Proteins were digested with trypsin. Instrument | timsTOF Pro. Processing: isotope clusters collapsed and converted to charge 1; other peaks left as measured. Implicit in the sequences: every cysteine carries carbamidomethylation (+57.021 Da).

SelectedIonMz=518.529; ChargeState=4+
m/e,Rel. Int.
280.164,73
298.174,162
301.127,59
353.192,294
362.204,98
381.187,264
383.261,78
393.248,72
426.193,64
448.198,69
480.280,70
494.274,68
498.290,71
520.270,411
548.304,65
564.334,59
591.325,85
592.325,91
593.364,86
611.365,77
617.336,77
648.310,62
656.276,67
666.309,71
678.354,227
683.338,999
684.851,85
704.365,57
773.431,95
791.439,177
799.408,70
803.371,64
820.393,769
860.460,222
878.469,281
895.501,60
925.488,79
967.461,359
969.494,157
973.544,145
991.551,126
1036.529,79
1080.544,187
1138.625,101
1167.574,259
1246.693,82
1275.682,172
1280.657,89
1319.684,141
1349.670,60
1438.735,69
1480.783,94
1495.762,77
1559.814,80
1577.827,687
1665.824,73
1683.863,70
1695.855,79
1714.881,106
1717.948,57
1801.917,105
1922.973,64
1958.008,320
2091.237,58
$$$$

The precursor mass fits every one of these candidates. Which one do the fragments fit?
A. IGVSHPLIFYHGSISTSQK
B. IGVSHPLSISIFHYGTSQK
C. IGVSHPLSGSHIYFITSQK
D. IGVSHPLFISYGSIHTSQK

Candidate B: IGVSHPLSISIFHYGTSQK. Matched fragment ions of the b and y series: 8 for A, 17 for B, 11 for C and 8 for D.

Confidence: 0.98
Peak labels: y(3) (362.204), y(5) (520.270), y(6) (683.338), y(7) (820.393), y(8) (967.461), y(9) (1080.544), y(10) (1167.574), y(11) (1280.657), y(13) (1480.783), y(14) (1577.827), y(15) (1714.881), y(16) (1801.917), y(18) (1958.008), b(5) (494.274), b(6) (591.325), b(8) (791.439), b(10) (991.551), y(6)-NH3 (666.309), y(7)-NH3 (803.371), y(12)-H2O (1349.670), y(14)-H2O (1559.814), b(8)-H2O (773.431), b(10)-H2O (973.544), int. PLS-H2O (280.164), int. PLS (298.174), int. HY (301.127), int. GVSH (381.187), int. FHY (448.198), int. PLSIS (498.290)